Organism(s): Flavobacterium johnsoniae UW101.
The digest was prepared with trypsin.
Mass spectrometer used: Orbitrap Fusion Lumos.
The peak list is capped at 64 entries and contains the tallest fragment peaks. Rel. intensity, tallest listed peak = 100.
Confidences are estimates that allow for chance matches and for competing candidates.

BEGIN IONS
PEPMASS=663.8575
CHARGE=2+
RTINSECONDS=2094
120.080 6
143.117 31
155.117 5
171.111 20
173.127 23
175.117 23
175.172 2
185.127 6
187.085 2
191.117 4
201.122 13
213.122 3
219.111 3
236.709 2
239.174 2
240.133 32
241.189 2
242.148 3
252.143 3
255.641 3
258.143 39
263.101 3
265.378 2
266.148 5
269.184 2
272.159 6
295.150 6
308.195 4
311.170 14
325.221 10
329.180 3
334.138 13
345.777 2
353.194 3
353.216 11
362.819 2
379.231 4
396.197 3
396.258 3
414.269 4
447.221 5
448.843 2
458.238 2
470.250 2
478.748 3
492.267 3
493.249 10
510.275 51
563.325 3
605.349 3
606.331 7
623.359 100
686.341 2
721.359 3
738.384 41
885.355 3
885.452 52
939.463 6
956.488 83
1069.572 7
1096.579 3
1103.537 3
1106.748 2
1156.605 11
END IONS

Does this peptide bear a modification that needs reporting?
No, there is none to report.

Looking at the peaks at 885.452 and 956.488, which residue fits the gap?
The residue matching the gap of 71.036 is alanine (A), residue mass 71.037.

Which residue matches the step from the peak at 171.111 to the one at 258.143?
Delta = 87.032; match: serine (S) (residue mass 87.032).

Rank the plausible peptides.
GLSIAFDLPTHR, probability 0.99

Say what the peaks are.
175.117: y1
510.275: y4
623.359: y5
738.384: y6
885.452: y7
956.488: y8
478.748: y8^2
1069.572: y9
1156.605: y10
171.111: b2
258.143: b3
295.150: y2-NH3
396.197: y3-NH3
492.267: y4-H2O
493.249: y4-NH3
605.349: y5-H2O
606.331: y5-NH3
721.359: y6-NH3
939.463: y8-NH3
240.133: b3-H2O
353.216: b4-H2O
686.341: b7-H2O
143.117: a2
173.127: int LS-CO
185.127: int IA
191.117: int AF-CO
201.122: int LS
219.111: int AF
263.101: int FD
272.159: int SIA
334.138: int AFD
447.221: int IAFD
120.080: imm F